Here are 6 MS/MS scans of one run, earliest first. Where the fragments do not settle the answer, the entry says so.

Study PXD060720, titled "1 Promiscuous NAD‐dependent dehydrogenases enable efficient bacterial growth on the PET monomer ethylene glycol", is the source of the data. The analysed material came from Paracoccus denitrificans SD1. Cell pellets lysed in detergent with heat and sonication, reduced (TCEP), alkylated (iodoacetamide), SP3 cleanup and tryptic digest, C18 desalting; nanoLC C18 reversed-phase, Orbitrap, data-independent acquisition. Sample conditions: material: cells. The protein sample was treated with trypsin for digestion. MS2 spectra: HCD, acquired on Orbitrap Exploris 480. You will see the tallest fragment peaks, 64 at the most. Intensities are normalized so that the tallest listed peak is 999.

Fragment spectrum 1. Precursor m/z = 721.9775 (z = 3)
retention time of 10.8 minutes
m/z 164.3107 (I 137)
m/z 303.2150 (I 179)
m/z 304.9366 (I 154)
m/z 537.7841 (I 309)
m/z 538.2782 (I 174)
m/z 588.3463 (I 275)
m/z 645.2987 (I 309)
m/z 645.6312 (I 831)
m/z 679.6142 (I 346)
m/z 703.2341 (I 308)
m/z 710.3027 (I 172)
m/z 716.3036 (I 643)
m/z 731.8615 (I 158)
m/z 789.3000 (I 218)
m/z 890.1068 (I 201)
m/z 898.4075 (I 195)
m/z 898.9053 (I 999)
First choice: DDHGYDQSGDGGEKDGIN(+0.98)RK
Conf.: 90%
Not ruled out: none
Calculated monoisotopic mass: 2162.9101 Da
Protein match: TonB-dependent receptor (Pden_1368, A1B1S5)
Taxon: Paracoccus denitrificans
Order not fixed by the main ion series: G4-D6, Q7-D10, G11-D15, G16-N18, R19-K20
Peak labels: y2 (303.2150) | y10++ (537.7841) | y5 (588.3463) | y18+++ (645.2987) | b6 (703.2341) | precursor-NH3+++ (716.3036) | y17++ (898.9053)

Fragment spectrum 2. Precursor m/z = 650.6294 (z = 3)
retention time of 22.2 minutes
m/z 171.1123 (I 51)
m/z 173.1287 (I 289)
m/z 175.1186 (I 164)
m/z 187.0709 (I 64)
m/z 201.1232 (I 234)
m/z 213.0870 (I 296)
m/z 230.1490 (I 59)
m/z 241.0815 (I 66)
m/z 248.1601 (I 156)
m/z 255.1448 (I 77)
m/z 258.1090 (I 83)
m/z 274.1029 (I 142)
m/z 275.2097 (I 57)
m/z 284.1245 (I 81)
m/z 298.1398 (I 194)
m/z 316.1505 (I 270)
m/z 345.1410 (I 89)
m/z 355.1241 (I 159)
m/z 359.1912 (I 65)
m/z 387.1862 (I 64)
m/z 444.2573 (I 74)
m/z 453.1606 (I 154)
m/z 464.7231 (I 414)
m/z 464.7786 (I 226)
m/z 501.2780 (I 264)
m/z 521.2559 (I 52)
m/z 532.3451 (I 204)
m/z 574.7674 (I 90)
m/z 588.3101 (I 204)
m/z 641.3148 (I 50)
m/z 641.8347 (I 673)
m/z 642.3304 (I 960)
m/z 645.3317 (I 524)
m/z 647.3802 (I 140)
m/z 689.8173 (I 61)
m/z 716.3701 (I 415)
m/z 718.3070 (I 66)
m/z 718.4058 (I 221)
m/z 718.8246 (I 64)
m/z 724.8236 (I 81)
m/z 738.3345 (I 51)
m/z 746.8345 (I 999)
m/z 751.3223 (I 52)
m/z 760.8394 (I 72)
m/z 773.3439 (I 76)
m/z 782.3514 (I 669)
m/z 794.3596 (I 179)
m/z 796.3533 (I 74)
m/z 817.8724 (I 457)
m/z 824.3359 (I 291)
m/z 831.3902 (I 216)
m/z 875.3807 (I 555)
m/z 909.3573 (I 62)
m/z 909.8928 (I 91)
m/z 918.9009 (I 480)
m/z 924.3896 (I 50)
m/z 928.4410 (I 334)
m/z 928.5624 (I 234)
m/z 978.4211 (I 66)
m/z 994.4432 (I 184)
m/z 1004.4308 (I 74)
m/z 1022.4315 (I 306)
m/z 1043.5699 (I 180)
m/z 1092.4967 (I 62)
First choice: LSDAAGGTEPTPDAGSGATPR plus a sodium ion in place of a proton (+21.982 Da), site not determined
Conf.: 90%
Not ruled out: none
Protein match: Probable cytosol aminopeptidase (pepA, A1B0H0)
Taxon: Paracoccus denitrificans
Peak labels: a2 (173.1287) | y1 (175.1186) | internal DA (187.0709) | b2 (201.1232) | internal PD (213.0870) | y2-NH3 (255.1448) | internal DAA (258.1090) | internal SDA (274.1029) | internal PDA (284.1245) | b3-H2O (298.1398) | b3 (316.1505) | internal SDAA (345.1410) | a4 (359.1912) | b4 (387.1862) | y4 (444.2573) | y10++ (464.7231) | y5 (501.2780) | y6 (588.3101) | y7 (645.3317) | y14++ (689.8173) | y8 (716.3701) | y16++ (746.8345) | y17-H2O++ (773.3439) | y17++ (782.3514) | y18++ (817.8724) | b9 (824.3359) | y9 (831.3902) | y19++ (875.3807) | y20-H2O++ (909.8928) | y20++ (918.9009) | y10 (928.4410) | a11 (994.4432) | b11-H2O (1004.4308) | b11 (1022.4315)

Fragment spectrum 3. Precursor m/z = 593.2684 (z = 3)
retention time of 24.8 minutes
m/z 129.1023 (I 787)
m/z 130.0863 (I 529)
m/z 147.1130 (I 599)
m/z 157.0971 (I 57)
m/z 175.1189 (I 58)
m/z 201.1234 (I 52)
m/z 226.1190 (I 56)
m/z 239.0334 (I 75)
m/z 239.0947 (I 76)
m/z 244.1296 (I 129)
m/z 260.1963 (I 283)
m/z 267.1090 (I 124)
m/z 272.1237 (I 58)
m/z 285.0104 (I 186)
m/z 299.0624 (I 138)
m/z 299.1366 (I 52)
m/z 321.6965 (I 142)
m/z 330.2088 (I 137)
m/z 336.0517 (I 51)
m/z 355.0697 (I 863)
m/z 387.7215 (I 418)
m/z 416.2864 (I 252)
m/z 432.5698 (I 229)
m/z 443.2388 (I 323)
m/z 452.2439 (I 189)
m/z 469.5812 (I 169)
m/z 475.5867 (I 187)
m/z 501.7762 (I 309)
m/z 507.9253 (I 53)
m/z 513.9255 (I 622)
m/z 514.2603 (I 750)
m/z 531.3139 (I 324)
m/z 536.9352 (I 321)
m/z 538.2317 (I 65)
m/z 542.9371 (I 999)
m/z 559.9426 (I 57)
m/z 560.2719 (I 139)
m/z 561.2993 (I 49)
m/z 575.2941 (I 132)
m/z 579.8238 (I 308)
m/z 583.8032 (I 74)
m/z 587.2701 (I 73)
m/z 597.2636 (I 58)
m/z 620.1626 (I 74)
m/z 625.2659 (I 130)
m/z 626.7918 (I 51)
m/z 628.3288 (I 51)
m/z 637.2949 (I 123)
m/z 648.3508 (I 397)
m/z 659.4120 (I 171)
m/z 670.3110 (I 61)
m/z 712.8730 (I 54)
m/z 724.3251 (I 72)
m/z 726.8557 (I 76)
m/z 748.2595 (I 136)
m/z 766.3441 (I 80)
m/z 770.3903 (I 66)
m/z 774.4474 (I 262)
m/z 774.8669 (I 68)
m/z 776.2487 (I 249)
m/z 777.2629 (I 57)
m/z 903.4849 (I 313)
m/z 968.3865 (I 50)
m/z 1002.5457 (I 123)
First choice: C[+47.9847]SDEHGVVEDKDGVLK
Conf.: 40%
Not ruled out: none
Peak labels: y1-H2O (129.1023) | y1-NH3 (130.0863) | y1 (147.1130) | internal GV (157.0971) | b2 (239.0334) | internal DK (244.1296) | y2 (260.1963) | internal EH (267.1090) | internal DGV (272.1237) | y6-NH3++ (321.6965) | y6++ (330.2088) | b3-H2O (336.0517) | y7++ (387.7215) | y4 (416.2864) | y8-H2O++ (443.2388) | y8++ (452.2439) | y13+++ (475.5867) | y9++ (501.7762) | y14+++ (513.9255) | y14+++ isotope (514.2603) | y5 (531.3139) | y15+++ (542.9371) | y11++ (579.8238) | precursor-H2O+++ (587.2701) | b5 (620.1626) | y12++ (648.3508) | y6 (659.4120) | y13++ (712.8730) | a7 (748.2595) | y14++ (770.3903) | b7 (776.2487) | y8 (903.4849) | y9 (1002.5457)

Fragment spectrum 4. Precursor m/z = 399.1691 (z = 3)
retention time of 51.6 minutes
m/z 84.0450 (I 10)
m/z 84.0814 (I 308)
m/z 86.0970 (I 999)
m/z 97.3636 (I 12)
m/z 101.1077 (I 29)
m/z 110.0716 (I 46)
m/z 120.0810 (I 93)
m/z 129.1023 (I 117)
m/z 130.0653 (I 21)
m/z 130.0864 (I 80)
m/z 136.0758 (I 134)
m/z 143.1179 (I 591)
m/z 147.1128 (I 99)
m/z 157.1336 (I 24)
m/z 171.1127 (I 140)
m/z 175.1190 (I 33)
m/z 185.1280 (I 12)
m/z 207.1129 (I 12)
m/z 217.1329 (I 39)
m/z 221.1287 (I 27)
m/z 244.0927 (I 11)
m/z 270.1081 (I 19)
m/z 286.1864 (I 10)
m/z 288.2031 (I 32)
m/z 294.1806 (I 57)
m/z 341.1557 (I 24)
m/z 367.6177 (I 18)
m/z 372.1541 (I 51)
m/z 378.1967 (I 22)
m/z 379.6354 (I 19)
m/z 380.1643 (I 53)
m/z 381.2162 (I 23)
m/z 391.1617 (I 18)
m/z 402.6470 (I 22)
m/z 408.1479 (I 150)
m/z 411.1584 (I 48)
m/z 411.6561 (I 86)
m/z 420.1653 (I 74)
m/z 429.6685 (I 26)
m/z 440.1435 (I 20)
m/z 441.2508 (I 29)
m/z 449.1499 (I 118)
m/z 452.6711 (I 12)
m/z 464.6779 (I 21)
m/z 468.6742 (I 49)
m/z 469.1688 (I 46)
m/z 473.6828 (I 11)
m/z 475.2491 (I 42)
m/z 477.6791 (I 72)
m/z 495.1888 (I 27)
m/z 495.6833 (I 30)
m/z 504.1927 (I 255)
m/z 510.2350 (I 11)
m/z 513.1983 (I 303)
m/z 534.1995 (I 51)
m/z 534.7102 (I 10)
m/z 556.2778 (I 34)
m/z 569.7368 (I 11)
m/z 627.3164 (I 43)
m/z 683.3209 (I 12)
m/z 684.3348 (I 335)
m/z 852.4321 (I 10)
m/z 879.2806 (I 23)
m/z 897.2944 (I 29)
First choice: GLADSFADAYK plus a calcium ion in place of two protons (+37.947 Da), site not determined
Conf.: 90%
Not ruled out: none
Protein match: Amino acid/amide ABC transporter substrate-binding protein, HAAT family (Pden_3932, A1B904)
Taxon: Paracoccus denitrificans
Peak labels: imm. K-NH3 (84.0814) | imm. L/I (86.0970) | imm. K (101.1077) | imm. F (120.0810) | y1-H2O (129.1023) | y1-NH3 (130.0864) | imm. Y (136.0758) | a2 (143.1179) | y1 (147.1128) | internal LA-CO (157.1336) | b2 (171.1127) | internal LA (185.1280) | y10+++ (380.1643) | y3 (381.2162) | y7-H2O++ (411.1584) | y7-NH3++ (411.6561) | y7++ (420.1653) | y8-H2O++ (468.6742) | y8-NH3++ (469.1688) | y8++ (477.6791) | y9-H2O++ (504.1927) | y9++ (513.1983) | y10++ (569.7368)

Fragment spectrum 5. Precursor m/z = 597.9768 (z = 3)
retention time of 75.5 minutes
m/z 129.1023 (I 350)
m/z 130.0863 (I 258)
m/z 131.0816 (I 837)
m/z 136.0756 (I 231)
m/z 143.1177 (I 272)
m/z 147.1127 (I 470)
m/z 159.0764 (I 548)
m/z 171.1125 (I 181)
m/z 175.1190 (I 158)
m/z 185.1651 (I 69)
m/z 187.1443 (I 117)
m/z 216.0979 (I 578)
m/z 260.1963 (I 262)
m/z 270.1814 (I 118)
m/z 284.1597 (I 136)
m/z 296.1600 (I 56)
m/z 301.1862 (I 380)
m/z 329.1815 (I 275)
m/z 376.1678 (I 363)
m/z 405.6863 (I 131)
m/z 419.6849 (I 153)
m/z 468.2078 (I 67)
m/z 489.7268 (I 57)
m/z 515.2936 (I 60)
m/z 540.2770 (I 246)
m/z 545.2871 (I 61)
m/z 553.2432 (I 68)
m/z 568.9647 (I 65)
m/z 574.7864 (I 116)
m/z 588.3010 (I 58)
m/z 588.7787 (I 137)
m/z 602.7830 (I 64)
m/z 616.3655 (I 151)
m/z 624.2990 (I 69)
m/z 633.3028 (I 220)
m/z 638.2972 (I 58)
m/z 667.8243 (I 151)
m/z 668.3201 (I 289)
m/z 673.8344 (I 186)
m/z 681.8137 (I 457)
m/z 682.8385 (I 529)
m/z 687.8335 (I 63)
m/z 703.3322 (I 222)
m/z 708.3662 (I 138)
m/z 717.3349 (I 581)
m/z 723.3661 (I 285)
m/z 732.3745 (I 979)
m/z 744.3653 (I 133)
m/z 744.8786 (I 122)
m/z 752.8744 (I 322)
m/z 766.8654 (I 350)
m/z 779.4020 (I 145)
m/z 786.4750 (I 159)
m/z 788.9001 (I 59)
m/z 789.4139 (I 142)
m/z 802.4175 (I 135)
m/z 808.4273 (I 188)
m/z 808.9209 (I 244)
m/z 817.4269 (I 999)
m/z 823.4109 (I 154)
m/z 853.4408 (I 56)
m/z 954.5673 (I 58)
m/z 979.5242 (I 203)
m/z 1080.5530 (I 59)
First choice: SAGIVVADSPAGLGEAVLK, carrying a calcium ion in place of two protons (+37.947 Da) at an undetermined site
Conf.: 90%
Not ruled out: none
Protein match: Succinate--CoA ligase [ADP-forming] subunit alpha (sucD, A1AZH6)
Taxon: Paracoccus denitrificans
Peak labels: y1-H2O (129.1023) | y1-NH3 (130.0863) | a2 (131.0816) | internal GI-CO (143.1177) | y1 (147.1127) | b2 (159.0764) | internal GI (171.1125) | b3 (216.0979) | y2 (260.1963) | internal GIV (270.1814) | a4 (301.1862) | b4 (329.1815) | y17+++ (545.2871) | y18+++ (568.9647) | y12-H2O++ (588.7787) | y6 (616.3655) | y13-H2O++ (624.2990) | y13++ (633.3028) | y14-H2O++ (673.8344) | y14++ (682.8385) | y15-H2O++ (723.3661) | y15++ (732.3745) | y8 (786.4750) | y17-H2O++ (808.4273) | y17-NH3++ (808.9209) | y17++ (817.4269) | y10 (954.5673)

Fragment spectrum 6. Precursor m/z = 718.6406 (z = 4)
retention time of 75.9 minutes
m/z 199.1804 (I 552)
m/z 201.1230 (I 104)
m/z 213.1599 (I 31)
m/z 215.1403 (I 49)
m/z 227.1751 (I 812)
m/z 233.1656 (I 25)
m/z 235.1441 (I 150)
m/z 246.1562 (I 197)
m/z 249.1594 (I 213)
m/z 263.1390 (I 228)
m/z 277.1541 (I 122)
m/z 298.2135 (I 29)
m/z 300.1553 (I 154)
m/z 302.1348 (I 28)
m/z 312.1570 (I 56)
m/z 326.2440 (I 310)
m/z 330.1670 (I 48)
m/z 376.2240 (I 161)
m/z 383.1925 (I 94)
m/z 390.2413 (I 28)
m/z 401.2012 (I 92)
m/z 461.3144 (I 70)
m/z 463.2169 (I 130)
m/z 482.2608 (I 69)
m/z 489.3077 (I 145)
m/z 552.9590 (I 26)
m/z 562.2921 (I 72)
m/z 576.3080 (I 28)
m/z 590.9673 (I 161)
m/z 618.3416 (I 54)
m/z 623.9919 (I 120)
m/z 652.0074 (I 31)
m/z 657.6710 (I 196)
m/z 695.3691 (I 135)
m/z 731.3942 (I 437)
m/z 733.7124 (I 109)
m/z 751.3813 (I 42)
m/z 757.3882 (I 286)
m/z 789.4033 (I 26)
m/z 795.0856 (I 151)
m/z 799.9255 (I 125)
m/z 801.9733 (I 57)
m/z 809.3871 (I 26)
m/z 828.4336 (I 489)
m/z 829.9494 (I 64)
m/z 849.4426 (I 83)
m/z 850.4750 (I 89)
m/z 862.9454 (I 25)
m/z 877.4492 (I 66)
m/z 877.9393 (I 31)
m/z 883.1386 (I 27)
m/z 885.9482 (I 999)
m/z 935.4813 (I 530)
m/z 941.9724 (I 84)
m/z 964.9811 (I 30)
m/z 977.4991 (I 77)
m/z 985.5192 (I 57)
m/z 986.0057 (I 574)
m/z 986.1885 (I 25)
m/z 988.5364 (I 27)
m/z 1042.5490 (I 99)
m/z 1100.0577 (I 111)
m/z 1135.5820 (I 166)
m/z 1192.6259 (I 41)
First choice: LLVYIADITVN(+0.98)GHPETAGRPLPPAEAR
Conf.: 99%
Not ruled out: none
Calculated monoisotopic mass: 2870.5290 Da
Protein match: Pyruvate carboxylase (Pden_4144, A1B9L4)
Taxon: Paracoccus denitrificans
Order not fixed by the main ion series: P14-E15, T16-R19, P20-E25, A26-R27
Peak labels: a2 (199.1804) | internal TV (201.1230) | internal LV (213.1599) | internal IT (215.1403) | b2 (227.1751) | y2 (246.1562) | internal YI-CO (249.1594) | y5-H2O++ (263.1390) | internal YI (277.1541) | internal IAD (300.1553) | internal ETA (302.1348) | y6-NH3++ (312.1570) | b3 (326.2440) | internal DIT (330.1670) | internal LVY (376.2240) | internal ADIT (401.2012) | a4 (461.3144) | internal YIAD (463.2169) | b4 (489.3077) | y17+++ (590.9673) | y12++ (618.3416) | y18+++ (623.9919) | y19+++ (657.6710) | y20+++ (695.3691) | y14++ (731.3942) | y21+++ (733.7124) | y22+++ (757.3882) | y23+++ (795.0856) | y15++ (799.9255) | y16++ (828.4336) | y24+++ (849.4426) | y8 (850.4750) | y17++ (885.9482) | y18++ (935.4813) | y19-NH3++ (977.4991) | y19++ (986.0057) | y20++ (1042.5490) | y21++ (1100.0577) | y22++ (1135.5820)